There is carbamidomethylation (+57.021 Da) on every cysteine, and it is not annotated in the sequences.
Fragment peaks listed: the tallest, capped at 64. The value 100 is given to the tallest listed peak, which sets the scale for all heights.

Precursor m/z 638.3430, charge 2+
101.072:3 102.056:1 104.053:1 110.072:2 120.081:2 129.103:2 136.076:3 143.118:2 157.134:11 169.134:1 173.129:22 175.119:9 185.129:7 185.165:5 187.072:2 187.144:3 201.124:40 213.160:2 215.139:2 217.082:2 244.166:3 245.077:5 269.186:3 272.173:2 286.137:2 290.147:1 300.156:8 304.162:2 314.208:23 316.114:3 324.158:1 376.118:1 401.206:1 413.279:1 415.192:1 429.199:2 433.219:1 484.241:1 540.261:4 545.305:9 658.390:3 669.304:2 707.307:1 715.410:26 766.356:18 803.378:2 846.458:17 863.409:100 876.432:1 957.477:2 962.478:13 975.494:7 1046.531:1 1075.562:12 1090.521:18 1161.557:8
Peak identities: 102.056 = immonium E; 104.053 = immonium M; 136.076 = immonium Y; 173.129 = a2; 175.119 = y1; 185.165 = internal VI-CO; 201.124 = b2; 213.160 = internal VI; 314.208 = b3; 324.158 = internal PPE; 413.279 = b4; 540.261 = y4; 669.304 = y5; 766.356 = y6; 863.409 = y7; 962.478 = y8; 1075.562 = y9
Best hit: TVIVPPEMYAR
Confidence in the match: 0.99
Modifications: none; Molecular formula: C58H94N14O16S; Calculated monoisotopic mass: 1274.6693 Da; Matched intensity: 60%; Bonds covered: 7 of 10; Precursor neutral mass: 1274.671 Da; Order taken from the database: T1-V2, M8-A10

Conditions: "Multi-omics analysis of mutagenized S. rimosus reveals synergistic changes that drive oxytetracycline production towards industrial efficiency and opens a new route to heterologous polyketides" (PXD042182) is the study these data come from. Sample: Streptomyces rimosus subsp. rimosus. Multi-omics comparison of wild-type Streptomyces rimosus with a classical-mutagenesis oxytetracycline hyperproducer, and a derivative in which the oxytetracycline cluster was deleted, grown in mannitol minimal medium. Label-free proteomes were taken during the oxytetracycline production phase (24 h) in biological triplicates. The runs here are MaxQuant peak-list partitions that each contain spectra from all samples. Conditions of this sample: material: cells. The proteins underwent trypsin digestion. Run on Q Exactive HF. Fragment peaks have been charge-reduced to 1+ wherever their charge could be determined.